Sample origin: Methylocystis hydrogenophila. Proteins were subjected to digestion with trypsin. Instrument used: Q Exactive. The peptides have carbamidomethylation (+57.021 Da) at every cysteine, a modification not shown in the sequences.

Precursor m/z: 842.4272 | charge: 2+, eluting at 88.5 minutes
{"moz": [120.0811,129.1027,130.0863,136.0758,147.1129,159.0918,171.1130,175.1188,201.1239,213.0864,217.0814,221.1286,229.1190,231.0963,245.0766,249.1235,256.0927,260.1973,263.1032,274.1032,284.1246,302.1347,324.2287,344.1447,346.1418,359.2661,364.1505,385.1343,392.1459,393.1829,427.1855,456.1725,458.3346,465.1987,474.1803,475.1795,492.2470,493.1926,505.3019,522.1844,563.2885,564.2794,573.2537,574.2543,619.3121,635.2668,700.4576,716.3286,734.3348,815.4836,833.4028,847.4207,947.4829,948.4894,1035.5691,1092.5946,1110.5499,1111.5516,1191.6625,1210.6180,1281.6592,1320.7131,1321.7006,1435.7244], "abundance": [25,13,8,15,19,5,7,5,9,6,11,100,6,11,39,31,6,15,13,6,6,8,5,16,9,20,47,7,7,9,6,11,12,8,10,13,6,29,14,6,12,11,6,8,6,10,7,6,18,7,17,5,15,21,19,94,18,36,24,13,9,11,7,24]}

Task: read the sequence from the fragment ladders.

The precursor at m/z 842.4272 with charge 2+ has a neutral mass of 1682.840 Da.

With water plus a proton (19.018) as the starting point, the y ladder from the C-terminus reads:
y1 147.1129: +128.0951 = K
y2 260.1973: +113.0844 = L/I
y3 359.2661: +99.0688 = V
y4 458.3346: +99.0685 = V
y6 700.4576: +242.1230 = a gap that could be E + L/I, or K + N
y7 815.4836: +115.0260 = D
y9 1035.5691: +220.0855 = a gap that could be G + Y
y10 1092.5946: +57.0255 = G
y11 1191.6625: +99.0679 = V
y12 1320.7131: +129.0506 = E
y13 1435.7244: +115.0113 = D
Interval from the last y ion to the full peptide (MH+): 248.12 = a gap that could be F + T

Reading the b ions from the N-terminus, with a proton (1.007) as the start:
b2 249.1235: +248.1162 = a gap that could be F + T
b3 364.1505: +115.0270 = D
b4 493.1926: +129.0421 = E

From these steps alone: <gap 248.1162>DEVG<gap 220.0855>D<gap 242.1230>VVLK. Read L as L or I.

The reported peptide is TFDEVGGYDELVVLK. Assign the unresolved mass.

Gap 248.1162 -> TF (248.116)
Gap 220.0855 -> GY (220.085)
Gap 242.1230 -> EL (242.127)
The peptide's calculated mass is 1682.840 Da.

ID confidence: near certain, 99%
Annotated peaks: 120.08 = imm. F | 129.10 = y1-H2O | 130.09 = y1-NH3 | 136.08 = imm. Y | 147.11 = y1 | 201.12 = int. EV-CO | 217.08 = int. DE-CO | 221.13 = a2 | 229.12 = int. EV | 245.08 = int. DE | 249.12 = b2 | 260.20 = y2 | 263.10 = int. FD | 344.14 = int. DEV | 346.14 = b3-H2O | 359.27 = y3 | 364.15 = b3 | 392.15 = int. FDE | 458.33 = y4 | 465.20 = a4 | 475.18 = b4-H2O | 493.19 = b4 | 574.25 = b5-H2O | 700.46 = y6 | 815.48 = y7 | 1035.57 = y9 | 1092.59 = y10 | 1191.66 = y11 | 1320.71 = y12 | 1435.72 = y13